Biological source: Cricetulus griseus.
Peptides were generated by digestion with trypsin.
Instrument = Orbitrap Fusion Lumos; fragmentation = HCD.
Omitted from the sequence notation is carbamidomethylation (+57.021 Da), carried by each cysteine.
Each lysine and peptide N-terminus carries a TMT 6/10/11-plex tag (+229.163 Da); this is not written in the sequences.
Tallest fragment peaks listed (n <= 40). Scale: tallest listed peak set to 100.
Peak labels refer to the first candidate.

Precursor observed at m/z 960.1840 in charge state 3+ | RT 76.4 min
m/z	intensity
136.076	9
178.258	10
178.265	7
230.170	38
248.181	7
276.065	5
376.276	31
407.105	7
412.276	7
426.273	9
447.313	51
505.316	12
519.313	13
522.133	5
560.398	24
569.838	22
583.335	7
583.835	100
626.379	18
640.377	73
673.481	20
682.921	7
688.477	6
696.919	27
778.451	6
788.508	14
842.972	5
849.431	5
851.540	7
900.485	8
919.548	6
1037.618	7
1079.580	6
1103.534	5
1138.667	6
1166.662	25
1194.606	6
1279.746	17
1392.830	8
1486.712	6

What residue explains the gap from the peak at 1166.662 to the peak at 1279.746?
The interval measures 113.084 and matches leucine or isoleucine (L/I), residue mass 113.084.

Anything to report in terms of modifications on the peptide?
No.

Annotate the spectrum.
mz,ion
376.276,y(1) +K
447.313,y(2) +A
560.398,y(3) +I
673.481,y(4) +L
788.508,y(5) +D
919.548,y(6) +M
1079.580,y(7) +C
1194.606,y(8) +D
1486.712,y(10) +YE
688.477,b(2) +TK
851.540,b(3) +Y
426.273,b(3)++
1037.618,b(4) +W
519.313,b(4)++
1166.662,b(5) +E
583.835,b(5)++
1279.746,b(6) +L
640.377,b(6)++
1392.830,b(7) +I
696.919,b(7)++
778.451,b(8)++ +Y
842.972,b(9)++ +E
900.485,b(10)++ +D
1103.534,b(13)++ +CMD
1138.667,a(5)
276.065,int(DC)
407.105,int(DCM)
522.133,int(DCMD)
136.076,Y immonium
230.170,intact tag

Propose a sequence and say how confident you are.
TKYWELIYEDCMDLIAK, secure

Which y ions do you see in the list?
y1, y2, y3, y4, y5, y6, y7, y8 and y10.

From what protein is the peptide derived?
Citrate synthase (Cs, A0A9J7F5P3), residues 192 to 208; number of other genes with the same peptide: 1.